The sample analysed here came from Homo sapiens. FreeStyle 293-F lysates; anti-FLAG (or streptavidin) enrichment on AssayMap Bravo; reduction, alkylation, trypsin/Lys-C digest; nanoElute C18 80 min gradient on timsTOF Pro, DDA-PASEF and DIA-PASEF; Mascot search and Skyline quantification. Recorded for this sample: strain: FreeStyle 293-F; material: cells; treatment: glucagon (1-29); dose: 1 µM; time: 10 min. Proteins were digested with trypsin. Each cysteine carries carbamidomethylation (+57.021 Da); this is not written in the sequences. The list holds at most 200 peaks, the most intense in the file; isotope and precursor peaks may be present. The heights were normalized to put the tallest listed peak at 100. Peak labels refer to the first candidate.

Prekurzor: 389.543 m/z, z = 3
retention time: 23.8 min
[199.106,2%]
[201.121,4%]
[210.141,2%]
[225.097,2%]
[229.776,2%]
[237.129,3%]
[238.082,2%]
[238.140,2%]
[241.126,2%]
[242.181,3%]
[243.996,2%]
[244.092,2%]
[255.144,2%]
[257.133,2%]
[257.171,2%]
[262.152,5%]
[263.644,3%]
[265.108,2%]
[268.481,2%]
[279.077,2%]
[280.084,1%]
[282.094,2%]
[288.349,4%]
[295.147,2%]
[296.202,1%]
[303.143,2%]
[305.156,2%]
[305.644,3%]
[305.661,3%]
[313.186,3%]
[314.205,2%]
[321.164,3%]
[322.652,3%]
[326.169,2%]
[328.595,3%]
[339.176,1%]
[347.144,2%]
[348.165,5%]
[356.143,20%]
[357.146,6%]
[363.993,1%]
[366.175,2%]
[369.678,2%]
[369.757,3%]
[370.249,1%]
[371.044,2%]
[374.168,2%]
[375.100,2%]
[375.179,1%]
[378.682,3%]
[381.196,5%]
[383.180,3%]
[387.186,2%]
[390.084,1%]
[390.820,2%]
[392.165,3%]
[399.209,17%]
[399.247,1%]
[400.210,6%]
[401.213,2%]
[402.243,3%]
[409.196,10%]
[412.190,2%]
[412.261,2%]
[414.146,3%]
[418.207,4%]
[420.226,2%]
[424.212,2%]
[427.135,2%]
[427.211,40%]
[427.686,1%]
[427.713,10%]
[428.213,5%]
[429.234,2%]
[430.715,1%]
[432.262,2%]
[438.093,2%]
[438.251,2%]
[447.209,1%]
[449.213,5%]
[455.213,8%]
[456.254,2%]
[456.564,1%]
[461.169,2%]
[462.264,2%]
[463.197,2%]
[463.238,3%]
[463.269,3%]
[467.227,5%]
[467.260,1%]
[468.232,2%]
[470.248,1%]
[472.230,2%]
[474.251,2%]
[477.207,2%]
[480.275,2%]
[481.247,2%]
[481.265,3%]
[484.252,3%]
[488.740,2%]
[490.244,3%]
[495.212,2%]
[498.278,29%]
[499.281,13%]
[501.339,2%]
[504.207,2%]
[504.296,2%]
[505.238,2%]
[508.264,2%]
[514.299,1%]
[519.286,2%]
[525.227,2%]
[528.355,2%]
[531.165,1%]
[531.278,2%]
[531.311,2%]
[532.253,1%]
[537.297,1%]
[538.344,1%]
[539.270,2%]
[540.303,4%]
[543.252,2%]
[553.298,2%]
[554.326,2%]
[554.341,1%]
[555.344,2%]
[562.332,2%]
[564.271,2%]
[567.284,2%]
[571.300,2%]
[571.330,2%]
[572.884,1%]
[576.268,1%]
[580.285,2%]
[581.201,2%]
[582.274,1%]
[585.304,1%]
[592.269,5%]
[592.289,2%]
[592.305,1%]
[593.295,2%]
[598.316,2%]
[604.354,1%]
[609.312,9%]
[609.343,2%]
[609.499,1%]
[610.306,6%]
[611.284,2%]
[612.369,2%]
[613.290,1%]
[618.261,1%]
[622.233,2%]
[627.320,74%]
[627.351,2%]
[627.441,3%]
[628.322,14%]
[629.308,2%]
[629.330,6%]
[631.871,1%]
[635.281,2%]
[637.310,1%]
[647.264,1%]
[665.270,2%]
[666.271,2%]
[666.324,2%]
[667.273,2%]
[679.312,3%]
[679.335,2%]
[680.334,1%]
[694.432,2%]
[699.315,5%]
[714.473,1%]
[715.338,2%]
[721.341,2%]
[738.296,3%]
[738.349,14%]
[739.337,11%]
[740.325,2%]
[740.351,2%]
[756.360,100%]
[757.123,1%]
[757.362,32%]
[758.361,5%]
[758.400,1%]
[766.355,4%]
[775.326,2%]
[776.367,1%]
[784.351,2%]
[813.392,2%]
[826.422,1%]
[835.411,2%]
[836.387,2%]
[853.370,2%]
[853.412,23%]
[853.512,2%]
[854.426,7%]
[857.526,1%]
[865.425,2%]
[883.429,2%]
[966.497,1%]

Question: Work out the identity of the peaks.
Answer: 262.152 y2+, 399.209 y3+, 498.278 y4+, 627.320 y5+, 756.360 y6+, 378.682 y6++, 853.412 y7+, 427.211 y7++, 966.497 y8+, 201.121 b2+, 314.205 b3+, 540.303 b5+, 381.196 y3-H2O+, 480.275 y4-H2O+, 481.247 y4-NH3+, 241.126 y4-NH3++, 609.312 y5-H2O+, 305.156 y5-H2O++, 738.349 y6-H2O+, 739.337 y6-NH3+, 369.678 y6-H2O++, 835.411 y7-H2O+, 836.387 y7-NH3+, 418.207 y7-H2O++, 296.202 b3-H2O+, 225.097 int HS, 348.165 int EVH-H2O, 356.143 int PEE, 366.175 int EVH, 455.213 int PEEV, 592.269 int PEEVH, 357.146 int PEE M+1, 400.210 y3+ M+1, 401.213 y3+ M+2, 427.713 y7++ M+1, 428.213 y7++ M+2, 499.281 y4+ M+1, 628.322 y5+ M+1, 629.330 y5+ M+2, 757.362 y6+ M+1, 758.361 y6+ M+2

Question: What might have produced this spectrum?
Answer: TVLPEEVHSR (prob. 99%)

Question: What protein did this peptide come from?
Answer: Transportin-3 (TNPO3, Q9Y5L0), residues 148 to 157.

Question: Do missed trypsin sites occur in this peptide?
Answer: No missed cleavages.

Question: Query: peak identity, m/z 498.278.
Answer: The peak at m/z 498.278 is y4+: the last 4 residues (VHSR), charge 1+.